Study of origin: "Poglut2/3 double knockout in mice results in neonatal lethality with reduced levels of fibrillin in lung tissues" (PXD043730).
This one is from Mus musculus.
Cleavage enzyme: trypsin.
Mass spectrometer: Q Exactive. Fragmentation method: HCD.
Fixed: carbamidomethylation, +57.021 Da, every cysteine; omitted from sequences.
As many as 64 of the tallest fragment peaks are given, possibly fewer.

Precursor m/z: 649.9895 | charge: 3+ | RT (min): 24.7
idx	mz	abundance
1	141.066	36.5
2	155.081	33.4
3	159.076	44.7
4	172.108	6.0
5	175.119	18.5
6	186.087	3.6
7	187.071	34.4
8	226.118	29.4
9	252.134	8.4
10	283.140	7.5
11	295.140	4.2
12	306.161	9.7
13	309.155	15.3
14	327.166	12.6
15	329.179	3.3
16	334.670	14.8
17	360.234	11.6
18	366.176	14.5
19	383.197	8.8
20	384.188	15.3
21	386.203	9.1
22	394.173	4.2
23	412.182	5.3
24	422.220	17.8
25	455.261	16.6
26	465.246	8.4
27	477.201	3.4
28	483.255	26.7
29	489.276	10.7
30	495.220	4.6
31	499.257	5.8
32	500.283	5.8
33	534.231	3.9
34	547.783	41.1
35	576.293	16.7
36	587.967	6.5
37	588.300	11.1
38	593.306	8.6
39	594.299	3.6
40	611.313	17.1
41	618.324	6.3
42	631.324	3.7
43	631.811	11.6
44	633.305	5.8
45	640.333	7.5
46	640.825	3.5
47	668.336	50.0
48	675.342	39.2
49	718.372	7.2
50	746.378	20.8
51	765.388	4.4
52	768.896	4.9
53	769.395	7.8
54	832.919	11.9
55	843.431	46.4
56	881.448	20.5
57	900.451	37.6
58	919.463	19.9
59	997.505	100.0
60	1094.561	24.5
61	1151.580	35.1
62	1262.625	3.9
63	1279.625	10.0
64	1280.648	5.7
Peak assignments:
int PG: 155.08
a2+: 159.08
y3-NH3++: 172.11
y1+: 175.12
int QG: 186.09
b2+: 187.07
int PGA: 226.12
int GPP: 252.13
int QGP: 283.14
int GPPG: 309.16
int PGAT: 327.17
int ATGV: 329.18
y3+: 360.23
a5+: 384.19
int TGVQ: 386.20
b5-H2O+: 394.17
b5+: 412.18
y8++: 422.22
int PGATGV: 483.26
y4+: 489.28
b6-H2O+: 495.22
y10++: 499.26
y11++: 547.78
y12++: 576.29
y19+++: 587.97
y19+++ isotope: 588.30
y5+: 618.32
y13-H2O++: 631.32
y13-NH3++: 631.81
y6+: 675.34
y15++: 718.37
y7+: 746.38
y16++: 768.90
y16++ isotope: 769.40
y18++: 832.92
y8+: 843.43
y19++: 881.45
y9+: 900.45
y10+: 997.51
y11+: 1094.56
y12+: 1151.58
y13-NH3+: 1262.63
y13+: 1279.63
Peptide call: GEPGATGVQGPPGPAGEEGKR
Match probability: 0.99
Other possibilities: nothing close
PTMs: none; Precursor error: +1.1 ppm; Matched intensity: 76%; Backbone bonds with an ion: 16 of 20; Protein's organism: Mus musculus; Stretches of unproven order: G1-E2, G4-A5, G7-V8, G19-K20